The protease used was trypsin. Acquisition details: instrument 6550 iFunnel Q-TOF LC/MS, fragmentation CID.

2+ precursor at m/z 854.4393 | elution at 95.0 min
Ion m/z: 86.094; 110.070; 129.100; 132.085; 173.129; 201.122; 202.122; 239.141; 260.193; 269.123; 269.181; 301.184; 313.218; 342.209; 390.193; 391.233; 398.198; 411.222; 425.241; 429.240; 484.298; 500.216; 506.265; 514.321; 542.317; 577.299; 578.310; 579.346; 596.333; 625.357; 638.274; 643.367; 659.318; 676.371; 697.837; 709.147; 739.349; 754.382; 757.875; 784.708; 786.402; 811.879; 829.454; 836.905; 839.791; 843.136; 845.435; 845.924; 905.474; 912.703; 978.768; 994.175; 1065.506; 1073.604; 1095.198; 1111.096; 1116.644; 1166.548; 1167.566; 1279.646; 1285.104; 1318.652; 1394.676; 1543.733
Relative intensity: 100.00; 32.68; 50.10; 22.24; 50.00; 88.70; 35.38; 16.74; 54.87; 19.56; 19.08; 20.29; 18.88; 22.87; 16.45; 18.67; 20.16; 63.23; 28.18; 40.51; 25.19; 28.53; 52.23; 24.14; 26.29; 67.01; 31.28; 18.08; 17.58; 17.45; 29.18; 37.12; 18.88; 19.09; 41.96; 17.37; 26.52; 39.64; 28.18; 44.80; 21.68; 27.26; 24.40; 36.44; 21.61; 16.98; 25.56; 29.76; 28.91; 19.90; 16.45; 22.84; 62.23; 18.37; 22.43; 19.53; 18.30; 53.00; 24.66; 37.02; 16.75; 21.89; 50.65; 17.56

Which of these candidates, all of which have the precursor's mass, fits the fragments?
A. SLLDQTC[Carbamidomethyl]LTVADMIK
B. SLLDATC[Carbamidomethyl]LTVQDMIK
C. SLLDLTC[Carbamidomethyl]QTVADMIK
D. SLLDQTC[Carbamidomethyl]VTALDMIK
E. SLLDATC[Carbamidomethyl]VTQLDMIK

Best fit: C
The number of matched b and y ions is 11 for A, 9 for B, 16 for C, 9 for D and 9 for E.

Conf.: near certain, 99%
Assignments:
260.193	y2 +IK
391.233	y3 +M
506.265	y4 +D
577.299	y5 +A
676.371	y6 +V
905.474	y8 +QT
1065.506	y9 +C[Carbamidomethyl]
1166.548	y10 +T
1279.646	y11 +L
1394.676	y12 +D
697.837	y12^2
754.382	y13^2 +L
201.122	b2 +SL
429.240	b4 +LD
542.317	b5 +L
643.367	b6 +T
411.222	b4-H2O
625.357	b6-H2O
1543.733	b14-H2O
173.129	a2
514.321	a5
845.435	p-H2O^2
845.924	p-NH3^2
86.094	immonium L/I